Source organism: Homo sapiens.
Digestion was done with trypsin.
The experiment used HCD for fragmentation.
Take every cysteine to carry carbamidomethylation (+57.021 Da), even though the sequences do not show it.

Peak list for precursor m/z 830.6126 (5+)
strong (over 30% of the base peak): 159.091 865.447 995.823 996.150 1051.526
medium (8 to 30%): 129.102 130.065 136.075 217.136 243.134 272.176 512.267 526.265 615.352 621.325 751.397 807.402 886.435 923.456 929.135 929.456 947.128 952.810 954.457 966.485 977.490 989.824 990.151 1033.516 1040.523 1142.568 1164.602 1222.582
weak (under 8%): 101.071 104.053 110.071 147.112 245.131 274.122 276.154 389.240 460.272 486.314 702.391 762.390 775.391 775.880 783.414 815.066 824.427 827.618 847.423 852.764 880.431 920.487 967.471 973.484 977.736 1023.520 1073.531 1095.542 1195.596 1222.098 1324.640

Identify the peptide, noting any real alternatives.
MLKLESYWIEAQTLCHTVNEHLKETQSQYQALEK
ID confidence: near certain, 99%

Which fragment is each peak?
147.112 (y1 +K), 276.154 (y2 +E), 389.240 (y3 +L), 460.272 (y4 +A), 751.397 (y6 +YQ), 966.485 (y8 +SQ), 1195.596 (y10 +TQ), 1324.640 (y11 +E), 783.414 (y13^2 +LK), 973.484 (y16^2 +NEH), 1073.531 (y18^2 +TV), 1222.098 (y20^2 +CH), 815.066 (y20^3), 852.764 (y21^3 +L), 886.435 (y22^3 +T), 929.135 (y23^3 +Q), 952.810 (y24^3 +A), 995.823 (y25^3 +E), 1033.516 (y26^3 +I), 1095.542 (y27^3 +W), 245.131 (b2 +ML), 486.314 (b4 +KL), 615.352 (b5 +E), 702.391 (b6 +S), 865.447 (b7 +Y), 1051.526 (b8 +W), 526.265 (b8^2), 1164.602 (b9 +I), 129.102 (y1-18), 847.423 (b7-18), 217.136 (a2), 243.134 (int. LE), 274.122 (int. LC), 101.071 (immonium Q), 104.053 (immonium M), 110.071 (immonium H), 136.075 (immonium Y), 159.091 (immonium W), 996.150 (y25^3 isotope)